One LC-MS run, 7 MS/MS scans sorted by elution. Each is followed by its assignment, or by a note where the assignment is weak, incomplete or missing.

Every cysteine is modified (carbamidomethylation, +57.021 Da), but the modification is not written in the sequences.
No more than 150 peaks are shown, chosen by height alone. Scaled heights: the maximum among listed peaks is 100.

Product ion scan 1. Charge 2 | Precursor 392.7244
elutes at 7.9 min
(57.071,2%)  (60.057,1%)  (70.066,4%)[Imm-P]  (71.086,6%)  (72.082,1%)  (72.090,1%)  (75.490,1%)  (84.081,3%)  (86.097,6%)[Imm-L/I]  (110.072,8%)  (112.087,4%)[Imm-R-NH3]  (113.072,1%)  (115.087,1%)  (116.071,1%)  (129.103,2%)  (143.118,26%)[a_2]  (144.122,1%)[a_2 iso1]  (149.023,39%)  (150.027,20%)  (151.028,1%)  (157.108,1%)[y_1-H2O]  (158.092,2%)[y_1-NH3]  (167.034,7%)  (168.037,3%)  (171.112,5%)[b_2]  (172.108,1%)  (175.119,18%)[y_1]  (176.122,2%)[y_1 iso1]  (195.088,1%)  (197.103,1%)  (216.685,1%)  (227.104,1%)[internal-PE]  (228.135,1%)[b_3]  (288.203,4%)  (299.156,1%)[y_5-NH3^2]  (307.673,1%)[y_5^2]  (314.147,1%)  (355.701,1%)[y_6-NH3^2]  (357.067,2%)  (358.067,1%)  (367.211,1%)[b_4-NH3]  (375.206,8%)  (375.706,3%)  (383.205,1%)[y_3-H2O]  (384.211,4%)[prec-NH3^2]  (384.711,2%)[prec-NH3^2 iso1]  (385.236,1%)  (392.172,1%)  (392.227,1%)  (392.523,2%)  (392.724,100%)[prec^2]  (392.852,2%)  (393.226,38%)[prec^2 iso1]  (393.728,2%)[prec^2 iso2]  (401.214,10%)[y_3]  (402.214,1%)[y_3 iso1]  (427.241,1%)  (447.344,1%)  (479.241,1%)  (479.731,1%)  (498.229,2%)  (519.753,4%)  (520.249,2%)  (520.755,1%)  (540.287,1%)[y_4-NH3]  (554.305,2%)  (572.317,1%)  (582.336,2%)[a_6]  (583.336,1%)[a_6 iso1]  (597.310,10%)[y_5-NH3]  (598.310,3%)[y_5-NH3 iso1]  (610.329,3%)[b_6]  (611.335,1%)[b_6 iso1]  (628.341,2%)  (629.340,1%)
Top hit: GLGRPER
Reliability: doubtful

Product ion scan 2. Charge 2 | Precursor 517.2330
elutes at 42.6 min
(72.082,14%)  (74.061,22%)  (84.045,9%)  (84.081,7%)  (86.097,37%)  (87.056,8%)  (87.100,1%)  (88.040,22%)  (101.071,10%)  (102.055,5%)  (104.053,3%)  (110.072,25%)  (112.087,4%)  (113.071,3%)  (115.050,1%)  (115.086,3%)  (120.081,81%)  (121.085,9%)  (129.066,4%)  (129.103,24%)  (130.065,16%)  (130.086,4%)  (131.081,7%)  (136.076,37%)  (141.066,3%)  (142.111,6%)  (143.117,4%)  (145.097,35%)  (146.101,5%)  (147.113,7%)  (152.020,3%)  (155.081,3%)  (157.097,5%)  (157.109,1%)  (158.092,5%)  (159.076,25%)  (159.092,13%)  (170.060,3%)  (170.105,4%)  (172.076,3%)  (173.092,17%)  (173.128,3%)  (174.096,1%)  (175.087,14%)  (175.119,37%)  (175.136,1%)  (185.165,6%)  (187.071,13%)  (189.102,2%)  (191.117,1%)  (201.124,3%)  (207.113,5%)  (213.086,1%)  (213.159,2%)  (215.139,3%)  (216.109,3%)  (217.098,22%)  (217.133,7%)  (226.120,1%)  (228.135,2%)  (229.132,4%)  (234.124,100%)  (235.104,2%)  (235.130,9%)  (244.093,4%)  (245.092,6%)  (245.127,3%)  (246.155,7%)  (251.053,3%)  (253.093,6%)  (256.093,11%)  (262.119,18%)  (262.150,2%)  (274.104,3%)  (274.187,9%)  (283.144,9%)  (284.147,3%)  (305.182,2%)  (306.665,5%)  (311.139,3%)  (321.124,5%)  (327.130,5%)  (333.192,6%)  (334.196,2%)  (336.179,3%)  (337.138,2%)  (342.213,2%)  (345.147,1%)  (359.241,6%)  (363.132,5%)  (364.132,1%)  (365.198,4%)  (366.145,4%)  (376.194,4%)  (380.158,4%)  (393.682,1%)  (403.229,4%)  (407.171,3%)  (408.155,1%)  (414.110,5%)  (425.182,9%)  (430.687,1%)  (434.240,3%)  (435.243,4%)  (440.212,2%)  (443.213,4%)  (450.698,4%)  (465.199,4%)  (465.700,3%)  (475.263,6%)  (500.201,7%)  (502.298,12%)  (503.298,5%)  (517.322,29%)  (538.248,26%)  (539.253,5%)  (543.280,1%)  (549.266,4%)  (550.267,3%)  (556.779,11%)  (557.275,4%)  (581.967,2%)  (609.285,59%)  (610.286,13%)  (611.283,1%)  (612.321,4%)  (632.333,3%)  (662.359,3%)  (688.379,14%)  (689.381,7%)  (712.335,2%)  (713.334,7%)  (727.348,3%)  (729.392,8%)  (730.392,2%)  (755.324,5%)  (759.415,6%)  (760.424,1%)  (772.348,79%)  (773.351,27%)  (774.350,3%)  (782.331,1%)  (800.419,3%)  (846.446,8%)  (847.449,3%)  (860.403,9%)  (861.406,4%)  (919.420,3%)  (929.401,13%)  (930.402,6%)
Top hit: not identified

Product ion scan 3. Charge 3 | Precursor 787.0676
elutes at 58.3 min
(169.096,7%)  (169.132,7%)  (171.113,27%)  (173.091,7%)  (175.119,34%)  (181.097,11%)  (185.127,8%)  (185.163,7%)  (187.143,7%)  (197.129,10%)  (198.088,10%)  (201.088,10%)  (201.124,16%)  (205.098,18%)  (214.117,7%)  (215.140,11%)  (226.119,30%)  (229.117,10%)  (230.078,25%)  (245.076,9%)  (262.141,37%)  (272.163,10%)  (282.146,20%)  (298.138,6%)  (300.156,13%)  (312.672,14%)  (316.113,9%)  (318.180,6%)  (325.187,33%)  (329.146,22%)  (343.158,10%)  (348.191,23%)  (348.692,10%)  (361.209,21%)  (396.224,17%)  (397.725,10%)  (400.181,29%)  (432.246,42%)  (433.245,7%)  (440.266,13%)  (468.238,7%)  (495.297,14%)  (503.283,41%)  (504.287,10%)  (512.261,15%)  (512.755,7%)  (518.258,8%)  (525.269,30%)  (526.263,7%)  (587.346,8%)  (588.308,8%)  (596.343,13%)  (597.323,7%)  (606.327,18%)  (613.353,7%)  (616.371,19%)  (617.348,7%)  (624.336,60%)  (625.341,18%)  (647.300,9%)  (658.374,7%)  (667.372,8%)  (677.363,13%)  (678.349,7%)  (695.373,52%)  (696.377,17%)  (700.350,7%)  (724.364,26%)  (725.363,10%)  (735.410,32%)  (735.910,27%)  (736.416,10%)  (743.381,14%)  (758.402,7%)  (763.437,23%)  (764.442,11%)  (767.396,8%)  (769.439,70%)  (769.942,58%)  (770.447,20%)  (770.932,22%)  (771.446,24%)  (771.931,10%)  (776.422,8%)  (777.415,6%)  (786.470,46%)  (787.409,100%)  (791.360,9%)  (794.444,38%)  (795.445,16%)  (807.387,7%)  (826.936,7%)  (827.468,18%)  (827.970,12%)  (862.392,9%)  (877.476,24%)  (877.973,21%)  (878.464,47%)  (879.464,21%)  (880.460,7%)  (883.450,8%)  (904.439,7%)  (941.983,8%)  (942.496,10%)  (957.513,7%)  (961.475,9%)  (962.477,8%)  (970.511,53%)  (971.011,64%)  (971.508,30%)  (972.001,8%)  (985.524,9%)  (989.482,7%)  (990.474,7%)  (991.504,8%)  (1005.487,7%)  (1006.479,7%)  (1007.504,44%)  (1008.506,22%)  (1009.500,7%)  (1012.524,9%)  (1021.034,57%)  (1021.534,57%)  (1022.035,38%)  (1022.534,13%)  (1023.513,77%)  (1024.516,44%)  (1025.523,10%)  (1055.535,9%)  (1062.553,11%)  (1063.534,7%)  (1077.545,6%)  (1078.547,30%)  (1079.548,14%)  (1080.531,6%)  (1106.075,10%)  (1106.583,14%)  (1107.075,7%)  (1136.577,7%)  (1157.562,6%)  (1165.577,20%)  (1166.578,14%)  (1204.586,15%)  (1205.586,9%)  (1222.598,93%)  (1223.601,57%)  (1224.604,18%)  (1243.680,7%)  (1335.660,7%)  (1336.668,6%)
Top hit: not identified

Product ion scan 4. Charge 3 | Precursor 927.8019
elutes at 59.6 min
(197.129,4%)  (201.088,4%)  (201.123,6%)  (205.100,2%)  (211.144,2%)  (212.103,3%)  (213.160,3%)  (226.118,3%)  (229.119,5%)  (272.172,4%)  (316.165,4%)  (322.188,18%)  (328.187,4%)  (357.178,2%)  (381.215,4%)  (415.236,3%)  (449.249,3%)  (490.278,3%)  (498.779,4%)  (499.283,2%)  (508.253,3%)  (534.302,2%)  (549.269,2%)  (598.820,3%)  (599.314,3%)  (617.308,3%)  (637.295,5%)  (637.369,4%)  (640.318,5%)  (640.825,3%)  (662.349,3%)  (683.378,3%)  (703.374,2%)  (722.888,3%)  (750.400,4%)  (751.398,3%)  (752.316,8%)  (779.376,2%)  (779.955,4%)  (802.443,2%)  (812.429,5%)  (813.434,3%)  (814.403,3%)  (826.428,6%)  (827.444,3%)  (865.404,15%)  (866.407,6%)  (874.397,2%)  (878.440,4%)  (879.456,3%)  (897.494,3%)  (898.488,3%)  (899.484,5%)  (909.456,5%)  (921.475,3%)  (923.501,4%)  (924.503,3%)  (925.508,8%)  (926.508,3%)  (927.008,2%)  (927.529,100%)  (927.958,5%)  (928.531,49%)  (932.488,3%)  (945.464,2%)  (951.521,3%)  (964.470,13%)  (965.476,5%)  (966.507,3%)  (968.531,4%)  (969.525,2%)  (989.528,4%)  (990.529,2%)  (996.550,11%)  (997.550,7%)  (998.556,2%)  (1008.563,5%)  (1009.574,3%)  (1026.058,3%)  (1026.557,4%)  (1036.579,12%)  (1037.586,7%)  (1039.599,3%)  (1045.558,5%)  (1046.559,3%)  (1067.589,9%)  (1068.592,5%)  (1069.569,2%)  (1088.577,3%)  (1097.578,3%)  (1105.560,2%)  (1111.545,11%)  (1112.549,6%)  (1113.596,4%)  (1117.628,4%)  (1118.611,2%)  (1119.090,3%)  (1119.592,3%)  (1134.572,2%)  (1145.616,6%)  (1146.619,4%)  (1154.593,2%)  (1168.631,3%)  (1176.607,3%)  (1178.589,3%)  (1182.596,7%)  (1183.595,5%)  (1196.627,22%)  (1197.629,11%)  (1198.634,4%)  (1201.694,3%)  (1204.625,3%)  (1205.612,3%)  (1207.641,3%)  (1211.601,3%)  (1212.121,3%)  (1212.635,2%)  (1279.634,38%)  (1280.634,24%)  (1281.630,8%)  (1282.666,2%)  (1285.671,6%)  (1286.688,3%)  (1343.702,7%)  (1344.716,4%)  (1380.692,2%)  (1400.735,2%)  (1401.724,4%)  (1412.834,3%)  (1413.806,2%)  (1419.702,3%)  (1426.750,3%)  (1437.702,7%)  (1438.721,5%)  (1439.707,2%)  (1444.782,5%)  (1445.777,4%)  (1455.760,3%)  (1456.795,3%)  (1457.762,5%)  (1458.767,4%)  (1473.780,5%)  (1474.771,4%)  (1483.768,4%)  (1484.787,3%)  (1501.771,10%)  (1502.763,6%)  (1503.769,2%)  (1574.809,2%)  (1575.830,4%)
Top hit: unknown

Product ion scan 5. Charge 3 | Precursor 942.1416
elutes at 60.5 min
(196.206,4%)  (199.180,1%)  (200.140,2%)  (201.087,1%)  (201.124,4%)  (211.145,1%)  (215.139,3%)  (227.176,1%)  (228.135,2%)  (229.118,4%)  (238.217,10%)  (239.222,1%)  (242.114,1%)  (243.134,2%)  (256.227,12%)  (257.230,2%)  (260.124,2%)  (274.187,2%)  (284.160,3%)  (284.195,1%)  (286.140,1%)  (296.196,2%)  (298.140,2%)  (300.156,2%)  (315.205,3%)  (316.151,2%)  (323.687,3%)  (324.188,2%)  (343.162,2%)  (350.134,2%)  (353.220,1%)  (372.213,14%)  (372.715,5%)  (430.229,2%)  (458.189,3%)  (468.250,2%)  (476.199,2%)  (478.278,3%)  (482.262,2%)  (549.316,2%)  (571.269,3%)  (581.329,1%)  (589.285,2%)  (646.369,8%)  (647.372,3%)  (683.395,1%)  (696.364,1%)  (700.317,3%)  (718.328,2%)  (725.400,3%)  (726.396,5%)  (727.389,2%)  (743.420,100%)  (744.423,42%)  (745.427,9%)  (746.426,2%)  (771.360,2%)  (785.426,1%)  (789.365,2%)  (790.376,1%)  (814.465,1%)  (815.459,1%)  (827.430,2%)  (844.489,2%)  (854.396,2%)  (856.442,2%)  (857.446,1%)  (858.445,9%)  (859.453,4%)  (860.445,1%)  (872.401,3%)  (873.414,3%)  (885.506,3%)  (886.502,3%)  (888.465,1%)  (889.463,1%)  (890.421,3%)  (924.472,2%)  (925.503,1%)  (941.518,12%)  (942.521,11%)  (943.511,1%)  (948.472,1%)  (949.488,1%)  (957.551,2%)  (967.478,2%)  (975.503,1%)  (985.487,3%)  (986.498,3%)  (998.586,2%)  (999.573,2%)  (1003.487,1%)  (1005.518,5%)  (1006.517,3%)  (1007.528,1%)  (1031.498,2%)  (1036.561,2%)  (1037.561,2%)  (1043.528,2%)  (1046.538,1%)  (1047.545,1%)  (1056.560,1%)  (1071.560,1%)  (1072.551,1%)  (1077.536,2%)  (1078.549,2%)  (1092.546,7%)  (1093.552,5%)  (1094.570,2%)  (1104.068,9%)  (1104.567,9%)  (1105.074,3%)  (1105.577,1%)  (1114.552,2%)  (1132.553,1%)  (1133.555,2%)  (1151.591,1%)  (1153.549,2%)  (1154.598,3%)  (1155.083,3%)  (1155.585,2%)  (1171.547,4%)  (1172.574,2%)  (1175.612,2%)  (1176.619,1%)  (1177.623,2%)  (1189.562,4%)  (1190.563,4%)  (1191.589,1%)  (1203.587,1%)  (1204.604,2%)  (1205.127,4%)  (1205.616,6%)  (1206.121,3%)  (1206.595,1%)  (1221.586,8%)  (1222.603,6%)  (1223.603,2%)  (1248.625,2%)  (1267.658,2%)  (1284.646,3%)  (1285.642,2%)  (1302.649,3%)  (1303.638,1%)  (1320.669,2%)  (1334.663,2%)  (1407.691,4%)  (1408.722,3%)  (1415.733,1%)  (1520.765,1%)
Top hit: no peptide assigned

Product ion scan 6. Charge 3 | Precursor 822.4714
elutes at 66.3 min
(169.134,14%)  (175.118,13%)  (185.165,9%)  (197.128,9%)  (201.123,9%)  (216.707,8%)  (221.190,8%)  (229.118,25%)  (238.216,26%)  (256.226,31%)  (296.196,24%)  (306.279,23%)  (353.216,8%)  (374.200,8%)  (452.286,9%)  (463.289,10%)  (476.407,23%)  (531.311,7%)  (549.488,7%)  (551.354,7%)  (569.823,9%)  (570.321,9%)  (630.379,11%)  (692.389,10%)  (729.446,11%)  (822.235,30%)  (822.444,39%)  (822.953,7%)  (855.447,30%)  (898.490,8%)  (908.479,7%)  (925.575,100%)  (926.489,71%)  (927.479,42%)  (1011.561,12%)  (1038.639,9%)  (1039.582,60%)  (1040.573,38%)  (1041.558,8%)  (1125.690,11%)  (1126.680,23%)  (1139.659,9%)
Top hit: unknown

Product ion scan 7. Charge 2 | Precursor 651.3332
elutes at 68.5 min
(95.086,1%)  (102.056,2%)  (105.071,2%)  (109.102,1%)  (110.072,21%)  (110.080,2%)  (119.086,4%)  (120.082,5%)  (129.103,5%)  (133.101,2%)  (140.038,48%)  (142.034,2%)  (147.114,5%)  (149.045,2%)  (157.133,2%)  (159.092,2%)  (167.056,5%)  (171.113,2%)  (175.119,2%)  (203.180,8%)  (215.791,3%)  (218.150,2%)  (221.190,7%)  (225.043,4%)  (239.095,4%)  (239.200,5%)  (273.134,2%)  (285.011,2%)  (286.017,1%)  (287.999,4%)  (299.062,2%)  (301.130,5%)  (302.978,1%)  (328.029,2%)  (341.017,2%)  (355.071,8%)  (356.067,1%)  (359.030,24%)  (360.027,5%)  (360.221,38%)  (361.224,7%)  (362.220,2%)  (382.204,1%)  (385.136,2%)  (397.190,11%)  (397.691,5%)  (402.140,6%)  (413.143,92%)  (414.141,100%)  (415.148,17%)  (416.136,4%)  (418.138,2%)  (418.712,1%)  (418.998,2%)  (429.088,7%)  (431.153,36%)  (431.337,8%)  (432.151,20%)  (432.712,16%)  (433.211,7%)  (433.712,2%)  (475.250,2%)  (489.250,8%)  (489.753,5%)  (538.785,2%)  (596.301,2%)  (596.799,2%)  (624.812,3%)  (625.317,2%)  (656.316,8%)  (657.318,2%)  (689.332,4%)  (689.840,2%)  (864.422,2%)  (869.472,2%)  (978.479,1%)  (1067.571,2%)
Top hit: no confident match

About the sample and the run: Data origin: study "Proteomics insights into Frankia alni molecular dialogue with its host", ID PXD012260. The specimen is from Frankia alni ACN14a. Experimental condition: strain: ACN14a. The digesting enzyme was trypsin. Instrument = Q Exactive.